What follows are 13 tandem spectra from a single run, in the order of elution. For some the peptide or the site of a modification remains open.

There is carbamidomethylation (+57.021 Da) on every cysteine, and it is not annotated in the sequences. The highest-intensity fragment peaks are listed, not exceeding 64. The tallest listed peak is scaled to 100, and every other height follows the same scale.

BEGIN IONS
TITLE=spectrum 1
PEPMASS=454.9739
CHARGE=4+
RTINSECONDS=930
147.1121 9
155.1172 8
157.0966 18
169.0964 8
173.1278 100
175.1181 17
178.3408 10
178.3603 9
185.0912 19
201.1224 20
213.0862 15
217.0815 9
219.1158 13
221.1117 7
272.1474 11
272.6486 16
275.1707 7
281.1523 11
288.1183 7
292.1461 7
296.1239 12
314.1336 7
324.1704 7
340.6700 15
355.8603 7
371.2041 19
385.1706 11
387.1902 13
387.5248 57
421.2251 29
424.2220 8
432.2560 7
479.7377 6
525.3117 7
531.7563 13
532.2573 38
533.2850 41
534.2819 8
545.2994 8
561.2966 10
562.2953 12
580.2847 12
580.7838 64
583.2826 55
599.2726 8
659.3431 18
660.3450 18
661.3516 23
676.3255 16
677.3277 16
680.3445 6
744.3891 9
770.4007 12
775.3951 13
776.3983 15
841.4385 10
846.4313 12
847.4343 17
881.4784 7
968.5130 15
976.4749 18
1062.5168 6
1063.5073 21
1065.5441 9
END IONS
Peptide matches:
1) IDYAVDGQNPPHTHPR - probable
Molecular formula: C79H117N25O25 | Calculated mass: 1815.8652 Da | Precursor mass error: +0.7 ppm | Explained intensity: 12% | Cleavages seen: 5 of 15 | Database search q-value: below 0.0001 | Residues whose order the peaks leave open: I1-V5, D6-N9, H12-P15
Peak annotations: 421.23 is y7++, 201.12 is a2+, 175.12 is y1+, 562.30 is b5+, 281.15 is y7+++, 841.44 is y7+, 1065.54 is y9-H2O+, 744.39 is y6+, 324.17 is y5++
Likely interfering peptide: KNQPDPAPSENLHIQK/4 at m/z 454.74, with 147.11 is y1+, 275.17 is y2+, 371.20 is b3+, 525.31 is y4+, 583.28 is b5+, 881.48 is y7+, 968.51 is y8+

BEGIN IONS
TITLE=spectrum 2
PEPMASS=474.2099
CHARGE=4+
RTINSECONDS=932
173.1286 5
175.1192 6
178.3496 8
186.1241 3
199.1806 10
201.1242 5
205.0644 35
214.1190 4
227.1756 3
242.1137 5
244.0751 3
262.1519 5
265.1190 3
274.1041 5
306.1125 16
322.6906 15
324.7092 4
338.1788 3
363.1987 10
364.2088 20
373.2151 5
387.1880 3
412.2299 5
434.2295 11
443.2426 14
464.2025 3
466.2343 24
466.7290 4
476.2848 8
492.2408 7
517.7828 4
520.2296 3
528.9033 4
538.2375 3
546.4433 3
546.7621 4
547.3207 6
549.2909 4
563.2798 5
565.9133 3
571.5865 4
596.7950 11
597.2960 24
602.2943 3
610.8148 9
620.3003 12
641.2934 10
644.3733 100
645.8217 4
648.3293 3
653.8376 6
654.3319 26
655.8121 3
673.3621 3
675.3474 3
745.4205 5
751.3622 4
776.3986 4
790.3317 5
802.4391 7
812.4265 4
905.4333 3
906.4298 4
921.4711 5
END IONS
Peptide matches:
1) YEQYHVFHGGNEEER - possible
Peak annotations: 175.12 is y1+, 790.33 is y7+, 464.20 is y8++, 265.12 is a2+

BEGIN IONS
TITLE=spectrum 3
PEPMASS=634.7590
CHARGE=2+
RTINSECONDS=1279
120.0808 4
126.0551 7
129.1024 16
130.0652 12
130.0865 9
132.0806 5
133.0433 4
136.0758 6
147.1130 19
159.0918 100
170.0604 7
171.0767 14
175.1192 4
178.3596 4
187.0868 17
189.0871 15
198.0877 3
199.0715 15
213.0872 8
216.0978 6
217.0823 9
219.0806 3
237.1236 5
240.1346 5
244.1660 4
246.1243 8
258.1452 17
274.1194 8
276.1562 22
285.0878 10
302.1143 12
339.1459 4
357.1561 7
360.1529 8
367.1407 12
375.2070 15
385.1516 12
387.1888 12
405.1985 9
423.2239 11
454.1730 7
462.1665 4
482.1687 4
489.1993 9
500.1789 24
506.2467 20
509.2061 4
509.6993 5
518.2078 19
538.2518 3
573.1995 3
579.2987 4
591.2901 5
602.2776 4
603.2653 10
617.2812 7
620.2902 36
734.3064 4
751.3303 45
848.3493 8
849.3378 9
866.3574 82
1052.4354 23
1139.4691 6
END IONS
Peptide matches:
1) ESWDMNTEEK - confident
Molecular formula: C52H77N13O22S | Calculated mass: 1267.5027 Da | Precursor mass error: +0.6 ppm | Explained intensity: 72% | Cleavages seen: 9 of 9 | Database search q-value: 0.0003 | Residues whose order the peaks leave open: none
Peak annotations: 159.09 is W immonium, 866.36 is y7+, 751.33 is y6+, 620.29 is y5+, 500.18 is b4-H2O+, 1052.44 is y8+, 276.16 is y2+, 506.25 is y4+, 518.21 is y8-NH3++, 147.11 is y1+, 258.15 is y2-H2O+, 129.10 is y1-H2O+, 199.07 is b2-H2O+, 189.09 is a2+, 385.15 is b3-H2O+, 302.11 is internal WD, 387.19 is y3-H2O+, 603.27 is y5-NH3+, 849.34 is y7-NH3+, 217.08 is b2+, 405.20 is y3+, 130.09 is y1-NH3+, 246.12 is internal SW-CO, 274.12 is internal SW, 848.35 is y7-H2O+, 216.10 is internal NT, 1139.47 is y9+, 734.31 is y6-NH3+, 602.28 is y5-H2O+, 462.17 is internal DMNT, 198.09 is internal NT-H2O

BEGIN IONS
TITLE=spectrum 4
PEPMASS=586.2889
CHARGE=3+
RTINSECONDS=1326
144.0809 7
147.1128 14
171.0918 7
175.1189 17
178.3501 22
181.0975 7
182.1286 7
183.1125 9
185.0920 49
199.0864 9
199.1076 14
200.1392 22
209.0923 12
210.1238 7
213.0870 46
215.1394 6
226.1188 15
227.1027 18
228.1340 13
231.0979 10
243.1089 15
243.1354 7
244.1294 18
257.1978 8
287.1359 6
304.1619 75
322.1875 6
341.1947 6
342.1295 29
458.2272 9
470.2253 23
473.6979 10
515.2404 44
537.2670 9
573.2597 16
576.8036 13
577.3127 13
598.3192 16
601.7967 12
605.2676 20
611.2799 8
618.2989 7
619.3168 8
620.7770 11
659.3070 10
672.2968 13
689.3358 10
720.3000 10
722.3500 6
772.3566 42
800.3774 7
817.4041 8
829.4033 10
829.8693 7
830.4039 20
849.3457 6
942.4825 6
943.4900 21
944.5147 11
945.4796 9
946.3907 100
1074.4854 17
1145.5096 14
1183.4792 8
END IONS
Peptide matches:
1) EPTELEIQQANYHGK - probable
Molecular formula: C76H117N21O27 | Calculated mass: 1755.8428 Da | Precursor mass error: +1.2 ppm | Explained intensity: 8% | Cleavages seen: 5 of 14 | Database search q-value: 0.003 | Source protein: Probable NAD(P)H dehydrogenase (quinone) FQR1-like 3 (At5g58800, Q9LUX9) | Residues whose order the peaks leave open: E1-P2, T3-Q9, N11-Y12, H13-G14
Peak annotations: 227.10 is b2+, 199.11 is a2+, 147.11 is y1+, 209.09 is b2-H2O+, 689.34 is y6+, 618.30 is y5+, 341.19 is y3+

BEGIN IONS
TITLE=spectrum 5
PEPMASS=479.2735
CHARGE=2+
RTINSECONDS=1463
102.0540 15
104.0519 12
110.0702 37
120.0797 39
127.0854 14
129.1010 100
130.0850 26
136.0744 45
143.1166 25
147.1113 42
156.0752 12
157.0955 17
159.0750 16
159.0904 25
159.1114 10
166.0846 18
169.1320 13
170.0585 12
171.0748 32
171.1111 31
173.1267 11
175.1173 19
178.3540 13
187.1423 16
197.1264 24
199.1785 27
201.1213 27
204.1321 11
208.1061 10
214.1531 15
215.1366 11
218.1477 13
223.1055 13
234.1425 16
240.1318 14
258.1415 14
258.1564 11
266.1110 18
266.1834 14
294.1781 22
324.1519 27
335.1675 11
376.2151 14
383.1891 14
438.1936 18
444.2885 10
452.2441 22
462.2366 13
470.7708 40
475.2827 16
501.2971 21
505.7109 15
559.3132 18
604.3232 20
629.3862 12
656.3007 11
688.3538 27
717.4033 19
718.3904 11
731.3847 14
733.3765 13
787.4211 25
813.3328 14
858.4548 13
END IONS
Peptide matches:
1) VAVEDGLVR - probable
Molecular formula: C41H72N12O14 | Calculated mass: 956.5291 Da | Precursor mass error: +3.5 ppm | Explained intensity: 14% | Cleavages seen: 6 of 8 | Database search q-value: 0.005 | Residues whose order the peaks leave open: G6-V8
Peak annotations: 171.11 is b2+, 688.35 is y6+, 143.12 is a2+, 787.42 is y7+, 175.12 is y1+, 559.31 is y5+, 102.05 is E immonium, 858.45 is y8+, 444.29 is y4+
Likely interfering peptide: QLLEVAASK/2 at m/z 479.78, with 147.11 is y1+, 234.14 is y2+, 376.22 is y4+, 475.28 is y5+, 604.32 is y6+, 717.40 is y7+

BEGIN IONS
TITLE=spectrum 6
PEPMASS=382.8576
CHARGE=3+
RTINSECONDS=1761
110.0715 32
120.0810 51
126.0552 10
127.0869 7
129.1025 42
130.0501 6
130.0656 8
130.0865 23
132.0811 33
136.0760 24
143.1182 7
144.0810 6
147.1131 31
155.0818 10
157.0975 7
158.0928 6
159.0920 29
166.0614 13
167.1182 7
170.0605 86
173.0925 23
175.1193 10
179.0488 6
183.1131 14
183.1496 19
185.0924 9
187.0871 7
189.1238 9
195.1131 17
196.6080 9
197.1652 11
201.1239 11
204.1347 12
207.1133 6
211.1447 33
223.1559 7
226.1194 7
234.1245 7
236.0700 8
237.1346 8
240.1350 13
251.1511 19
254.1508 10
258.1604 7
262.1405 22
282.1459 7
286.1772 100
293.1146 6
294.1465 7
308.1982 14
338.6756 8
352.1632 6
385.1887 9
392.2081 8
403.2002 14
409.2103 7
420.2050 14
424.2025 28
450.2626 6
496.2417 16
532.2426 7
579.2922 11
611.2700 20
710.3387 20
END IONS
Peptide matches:
1) WIHVDSFDK - confident
Molecular formula: C54H75N13O15 | Calculated mass: 1145.5506 Da | Precursor mass error: +0.4 ppm | Explained intensity: 31% | Cleavages seen: 7 of 8 | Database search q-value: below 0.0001 | Residues whose order the peaks leave open: W1-I2
Peak annotations: 120.08 is F immonium, 129.10 is y1-H2O+, 110.07 is H immonium, 147.11 is y1+, 159.09 is W immonium, 424.20 is y7++, 130.09 is y1-NH3+, 262.14 is y2+, 611.27 is y5+, 710.34 is y6+, 496.24 is y4+, 409.21 is y3+, 352.16 is internal HVD

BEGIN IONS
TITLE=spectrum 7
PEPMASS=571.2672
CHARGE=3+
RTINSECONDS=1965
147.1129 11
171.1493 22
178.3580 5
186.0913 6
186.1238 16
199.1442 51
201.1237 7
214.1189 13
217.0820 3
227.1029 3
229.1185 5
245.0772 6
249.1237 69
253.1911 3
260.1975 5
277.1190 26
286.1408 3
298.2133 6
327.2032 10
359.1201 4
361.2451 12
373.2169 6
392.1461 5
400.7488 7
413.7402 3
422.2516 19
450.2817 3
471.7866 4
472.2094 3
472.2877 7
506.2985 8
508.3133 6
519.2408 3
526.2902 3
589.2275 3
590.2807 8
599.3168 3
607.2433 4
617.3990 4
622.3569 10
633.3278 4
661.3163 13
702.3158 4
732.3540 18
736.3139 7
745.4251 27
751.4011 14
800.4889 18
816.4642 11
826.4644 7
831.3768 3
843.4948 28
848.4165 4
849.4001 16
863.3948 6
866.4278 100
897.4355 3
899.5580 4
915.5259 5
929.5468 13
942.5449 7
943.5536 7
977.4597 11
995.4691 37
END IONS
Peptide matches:
1) SEKFDELMAAANEEK - probable
Molecular formula: C72H114N18O28S | Calculated mass: 1710.7771 Da | Precursor mass error: +1.6 ppm | Explained intensity: 11% | Cleavages seen: 8 of 14 | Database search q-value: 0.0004 | Residues whose order the peaks leave open: S1-E2, K3-E6, N12-E14
Peak annotations: 732.35 is y7+, 849.40 is b7+, 661.32 is y6+, 147.11 is y1+, 590.28 is y5+, 736.31 is b6+, 863.39 is y8+, 519.24 is y4+, 217.08 is b2+
Likely interfering peptide: FEDENFTLK/2 at m/z 571.77, with 260.20 is y2+, 277.12 is b2+, 361.25 is y3+, 392.15 is b3+, 508.31 is y4+, 622.36 is y5+, 751.40 is y6+, 866.43 is y7+, 995.47 is y8+

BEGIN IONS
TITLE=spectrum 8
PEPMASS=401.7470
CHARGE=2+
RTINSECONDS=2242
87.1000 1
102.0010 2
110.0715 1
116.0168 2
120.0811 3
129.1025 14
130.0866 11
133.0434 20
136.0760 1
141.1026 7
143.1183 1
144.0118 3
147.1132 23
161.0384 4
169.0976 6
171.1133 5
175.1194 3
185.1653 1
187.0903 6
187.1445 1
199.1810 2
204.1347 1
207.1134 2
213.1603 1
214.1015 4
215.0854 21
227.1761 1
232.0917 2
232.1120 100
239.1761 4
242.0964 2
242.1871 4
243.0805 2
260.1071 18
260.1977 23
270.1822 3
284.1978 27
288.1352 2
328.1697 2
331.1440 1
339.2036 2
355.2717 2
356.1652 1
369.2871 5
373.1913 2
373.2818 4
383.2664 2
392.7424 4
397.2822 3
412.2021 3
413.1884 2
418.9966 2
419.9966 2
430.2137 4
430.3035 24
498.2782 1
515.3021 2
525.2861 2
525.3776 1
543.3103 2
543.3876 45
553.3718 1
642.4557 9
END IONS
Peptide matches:
1) CVLGLLK - confident
Molecular formula: C36H67N9O9S | Calculated mass: 801.4782 Da | Precursor mass error: +1.5 ppm | Explained intensity: 78% | Cleavages seen: 6 of 6 | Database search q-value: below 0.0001 | Residues whose order the peaks leave open: none
Peak annotations: 232.11 is a2+, 543.39 is y5+, 284.20 is internal LGL, 430.30 is y4+, 260.20 is y2+, 147.11 is y1+, 133.04 is a1+, 260.11 is b2+, 129.10 is y1-H2O+, 130.09 is y1-NH3+, 642.46 is y6+, 171.11 is internal LG, 430.21 is b4+, 242.19 is y2-H2O+, 373.28 is y3+, 392.74 is parent-H2O++, 397.28 is internal LGLL, 270.18 is internal VLG, 412.20 is b4-H2O+, 373.19 is b3+, 383.27 is internal VLGL, 525.29 is b5-H2O+, 355.27 is y3-H2O+, 199.18 is internal LL-CO, 242.10 is b2-H2O+, 143.12 is internal LG-CO, 213.16 is internal VL, 185.17 is internal VL-CO, 227.18 is internal LL

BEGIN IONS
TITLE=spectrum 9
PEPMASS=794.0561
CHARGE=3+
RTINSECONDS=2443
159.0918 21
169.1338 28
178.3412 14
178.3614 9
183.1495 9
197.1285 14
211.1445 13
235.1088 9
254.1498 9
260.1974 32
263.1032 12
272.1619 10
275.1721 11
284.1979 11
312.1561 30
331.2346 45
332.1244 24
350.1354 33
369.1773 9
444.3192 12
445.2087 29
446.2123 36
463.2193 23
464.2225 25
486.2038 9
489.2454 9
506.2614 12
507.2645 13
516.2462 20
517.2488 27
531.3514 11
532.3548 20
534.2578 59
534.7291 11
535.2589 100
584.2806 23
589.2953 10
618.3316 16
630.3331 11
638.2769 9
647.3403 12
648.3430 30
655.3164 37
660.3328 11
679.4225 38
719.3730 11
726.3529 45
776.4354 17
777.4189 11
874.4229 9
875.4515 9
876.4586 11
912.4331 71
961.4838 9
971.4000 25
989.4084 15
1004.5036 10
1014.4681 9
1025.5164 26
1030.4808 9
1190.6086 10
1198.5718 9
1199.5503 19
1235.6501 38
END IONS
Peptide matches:
1) GVPVDSESESGTPLIWAAGHDQK - probable
Molecular formula: C103H158N28O37 | Calculated mass: 2379.1343 Da | Precursor mass error: +5.1 ppm | Explained intensity: 25% | Cleavages seen: 9 of 22 | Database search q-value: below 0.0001 | Residues whose order the peaks leave open: G1-P3, D5-T12, P13-L14, G19-D21, Q22-K23
Peak annotations: 912.43 is y8+, 726.35 is y7+, 1235.65 is y11+, 655.32 is y6+, 312.16 is internal PVD, 1025.52 is y9+, 584.28 is y5+, 159.09 is W immonium, 618.33 is y11++, 275.17 is y2+, 254.15 is b3+, 1014.47 is y19++

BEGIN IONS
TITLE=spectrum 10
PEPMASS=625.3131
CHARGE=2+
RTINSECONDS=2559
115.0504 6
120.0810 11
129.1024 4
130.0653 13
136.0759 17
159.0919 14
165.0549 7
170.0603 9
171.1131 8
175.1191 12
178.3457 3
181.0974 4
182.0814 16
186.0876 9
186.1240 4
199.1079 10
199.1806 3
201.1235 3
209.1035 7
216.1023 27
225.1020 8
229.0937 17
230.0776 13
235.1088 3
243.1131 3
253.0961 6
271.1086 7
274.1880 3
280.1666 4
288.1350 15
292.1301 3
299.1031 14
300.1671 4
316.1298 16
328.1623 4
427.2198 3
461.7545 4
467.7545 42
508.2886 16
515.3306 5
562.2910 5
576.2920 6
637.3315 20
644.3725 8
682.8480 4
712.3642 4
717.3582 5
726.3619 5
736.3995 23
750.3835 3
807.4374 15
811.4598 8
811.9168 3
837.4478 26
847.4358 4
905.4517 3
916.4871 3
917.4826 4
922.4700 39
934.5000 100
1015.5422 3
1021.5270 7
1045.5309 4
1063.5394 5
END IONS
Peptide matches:
1) WEPTVEGYLR - confident
Molecular formula: C58H84N14O17 | Calculated mass: 1248.6139 Da | Precursor mass error: -1.8 ppm | Explained intensity: 51% | Cleavages seen: 7 of 9 | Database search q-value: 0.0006 | Residues whose order the peaks leave open: G7-L9
Peak annotations: 934.50 is y8+, 467.75 is y8++, 837.45 is y7+, 736.40 is y6+, 637.33 is y5+, 136.08 is Y immonium, 508.29 is y4+, 316.13 is b2+, 288.14 is a2+, 159.09 is W immonium, 175.12 is y1+, 199.11 is internal PT, 171.11 is internal PT-CO, 1063.54 is y9+, 1045.53 is y9-H2O+, 181.10 is internal PT-H2O, 917.48 is y8-NH3+, 916.49 is y8-H2O+, 201.12 is internal TV, 427.22 is internal EPTV

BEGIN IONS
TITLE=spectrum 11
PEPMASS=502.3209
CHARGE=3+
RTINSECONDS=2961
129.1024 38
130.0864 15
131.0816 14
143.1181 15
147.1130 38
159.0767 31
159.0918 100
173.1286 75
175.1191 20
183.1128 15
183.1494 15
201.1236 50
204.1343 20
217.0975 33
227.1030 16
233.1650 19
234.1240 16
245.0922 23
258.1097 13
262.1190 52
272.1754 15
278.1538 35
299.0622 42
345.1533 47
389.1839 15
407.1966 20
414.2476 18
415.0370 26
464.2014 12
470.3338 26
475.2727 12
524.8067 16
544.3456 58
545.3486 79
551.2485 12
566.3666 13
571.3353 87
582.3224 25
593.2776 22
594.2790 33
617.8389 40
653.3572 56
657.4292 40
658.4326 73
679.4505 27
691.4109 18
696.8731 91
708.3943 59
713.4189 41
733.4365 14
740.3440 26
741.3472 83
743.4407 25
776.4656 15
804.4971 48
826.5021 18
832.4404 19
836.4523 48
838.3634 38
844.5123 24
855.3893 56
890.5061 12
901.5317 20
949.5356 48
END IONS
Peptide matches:
1) GKPILGLIDQPILK - probable
Molecular formula: C71H125N17O18 | Calculated mass: 1503.9389 Da | Precursor mass error: +1.3 ppm | Explained intensity: 10% | Cleavages seen: 5 of 13 | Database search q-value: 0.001 | Residues whose order the peaks leave open: G1-G6, D9-Q10, P11-L13
Peak annotations: 713.42 is y6+, 129.10 is y1-H2O+, 147.11 is y1+, 679.45 is b7+, 470.33 is y4+, 826.50 is y7+, 130.09 is y1-NH3+, 566.37 is b6+
Likely interfering peptide: ISAADVLQHPWLR/3 at m/z 502.61, with 175.12 is y1+, 201.12 is b2+, 571.34 is y4+, 708.39 is y5+, 836.45 is y6+, 949.54 is y7+

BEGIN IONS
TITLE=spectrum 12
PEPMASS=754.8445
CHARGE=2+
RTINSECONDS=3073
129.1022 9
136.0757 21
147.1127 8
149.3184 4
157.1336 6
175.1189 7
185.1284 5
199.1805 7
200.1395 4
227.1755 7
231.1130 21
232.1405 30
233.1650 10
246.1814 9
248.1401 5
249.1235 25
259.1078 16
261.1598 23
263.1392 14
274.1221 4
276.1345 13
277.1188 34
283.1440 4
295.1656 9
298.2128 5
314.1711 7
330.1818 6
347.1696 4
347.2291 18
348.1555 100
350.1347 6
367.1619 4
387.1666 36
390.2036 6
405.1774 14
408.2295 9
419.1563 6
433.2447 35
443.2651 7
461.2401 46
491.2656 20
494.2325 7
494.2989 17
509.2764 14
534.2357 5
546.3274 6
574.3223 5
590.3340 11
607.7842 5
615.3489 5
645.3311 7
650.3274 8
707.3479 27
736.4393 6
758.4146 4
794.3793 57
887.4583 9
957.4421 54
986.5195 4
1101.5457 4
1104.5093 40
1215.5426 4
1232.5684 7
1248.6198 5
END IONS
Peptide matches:
1) EFQFYSGGVFDGR - confident
Molecular formula: C70H93N17O21 | Calculated mass: 1507.6732 Da | Precursor mass error: +0.8 ppm | Explained intensity: 45% | Cleavages seen: 10 of 12 | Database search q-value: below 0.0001 | Residues whose order the peaks leave open: E1-F2, G8-V9
Peak annotations: 794.38 is y8+, 957.44 is y9+, 1104.51 is y10+, 387.17 is b3-H2O+, 277.12 is b2+, 232.14 is y2+, 707.35 is y7+, 249.12 is a2+, 136.08 is Y immonium, 259.11 is b2-H2O+, 405.18 is b3+, 276.13 is internal FQ, 650.33 is y6+, 1232.57 is y11+, 494.23 is y4+, 175.12 is y1+, 607.78 is y11-H2O++, 248.14 is internal FQ-CO, 534.24 is b4-H2O+, 347.17 is y3+, 1215.54 is y11-NH3+

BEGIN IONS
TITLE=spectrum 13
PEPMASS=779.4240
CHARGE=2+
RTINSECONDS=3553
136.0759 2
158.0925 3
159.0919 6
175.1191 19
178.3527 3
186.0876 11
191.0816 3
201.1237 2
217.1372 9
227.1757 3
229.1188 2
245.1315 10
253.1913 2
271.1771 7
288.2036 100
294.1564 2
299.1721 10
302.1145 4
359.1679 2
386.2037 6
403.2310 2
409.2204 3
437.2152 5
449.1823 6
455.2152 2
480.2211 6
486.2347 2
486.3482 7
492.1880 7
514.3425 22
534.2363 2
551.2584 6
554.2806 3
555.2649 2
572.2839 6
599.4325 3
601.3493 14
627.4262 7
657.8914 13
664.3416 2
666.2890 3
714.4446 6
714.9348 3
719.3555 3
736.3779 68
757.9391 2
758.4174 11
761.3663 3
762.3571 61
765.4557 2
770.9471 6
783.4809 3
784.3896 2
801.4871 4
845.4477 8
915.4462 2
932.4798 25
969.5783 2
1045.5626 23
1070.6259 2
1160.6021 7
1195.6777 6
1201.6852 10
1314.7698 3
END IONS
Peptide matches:
1) GQLVPDEIVVMMVK - possible
Peak annotations: 1045.56 is y9-H2O+, 186.09 is b2+, 299.17 is b3+, 1160.60 is y10+, 271.18 is a3+, 572.28 is y10-NH3++, 158.09 is a2+

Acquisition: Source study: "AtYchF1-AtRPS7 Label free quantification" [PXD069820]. The sample under study is from Arabidopsis thaliana. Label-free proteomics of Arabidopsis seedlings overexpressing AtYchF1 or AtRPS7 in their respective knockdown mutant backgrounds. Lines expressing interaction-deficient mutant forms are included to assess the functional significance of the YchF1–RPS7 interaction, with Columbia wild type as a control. The sample: material: whole seedlings; time: 11 days old. The digestion used trypsin. Measured on Orbitrap Fusion Lumos (HCD).